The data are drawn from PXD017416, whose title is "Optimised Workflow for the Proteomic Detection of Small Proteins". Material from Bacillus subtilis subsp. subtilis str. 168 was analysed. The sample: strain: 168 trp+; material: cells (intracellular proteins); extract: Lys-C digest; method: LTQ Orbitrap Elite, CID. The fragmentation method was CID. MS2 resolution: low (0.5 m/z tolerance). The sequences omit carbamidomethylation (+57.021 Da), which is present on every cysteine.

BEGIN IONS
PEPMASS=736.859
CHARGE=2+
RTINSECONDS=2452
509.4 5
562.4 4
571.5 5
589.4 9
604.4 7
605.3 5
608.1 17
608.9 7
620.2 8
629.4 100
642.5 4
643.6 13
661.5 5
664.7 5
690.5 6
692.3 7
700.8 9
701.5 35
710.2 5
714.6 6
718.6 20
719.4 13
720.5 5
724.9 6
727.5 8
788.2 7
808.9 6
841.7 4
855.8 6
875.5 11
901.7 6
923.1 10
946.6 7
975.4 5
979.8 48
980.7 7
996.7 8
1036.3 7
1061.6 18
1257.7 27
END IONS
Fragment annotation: 643.6 y5 | 875.5 y7 +MT | 946.6 y8 +A | 1061.6 y9 +D | 1257.7 y11 +PV | 629.4 y11++ | 727.5 y6-NH3 | 509.4 b5-H2O
Match: TNPVDAMTYAVYK
Match probability: 0.80
Runners-up: -